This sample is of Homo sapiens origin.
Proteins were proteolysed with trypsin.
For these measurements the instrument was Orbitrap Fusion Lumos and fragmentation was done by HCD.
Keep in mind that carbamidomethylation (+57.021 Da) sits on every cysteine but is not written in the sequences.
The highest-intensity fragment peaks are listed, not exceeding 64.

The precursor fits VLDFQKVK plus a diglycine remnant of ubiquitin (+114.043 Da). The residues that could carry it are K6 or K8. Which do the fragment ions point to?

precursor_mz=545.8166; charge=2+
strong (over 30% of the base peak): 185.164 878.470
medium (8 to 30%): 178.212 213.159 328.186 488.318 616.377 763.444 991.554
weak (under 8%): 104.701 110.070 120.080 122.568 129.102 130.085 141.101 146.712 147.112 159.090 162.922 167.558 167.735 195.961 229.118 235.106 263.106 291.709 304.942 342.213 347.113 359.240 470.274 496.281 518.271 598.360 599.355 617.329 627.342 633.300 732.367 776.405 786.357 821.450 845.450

The modification is on K6: VLDFQK(gg)VK. On the basis of y1 at 147.112 and b6 at 845.450, the site that fits is K6, not K8.

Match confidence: 99%
Identified fragments: 147.112 y1, 488.318 y3, 616.377 y4, 763.444 y5, 878.470 y6, 991.554 y7, 496.281 y7^2, 213.159 b2, 328.186 b3, 845.450 b6, 129.102 y1-H2O, 130.085 y1-NH3, 599.355 y4-NH3, 185.164 a2, 229.118 int(LD), 342.213 int(K(gg)V), 470.274 int(QK(gg)V), 518.271 int(FQK(gg)), 633.300 int(DFQK(gg)), 120.080 immonium F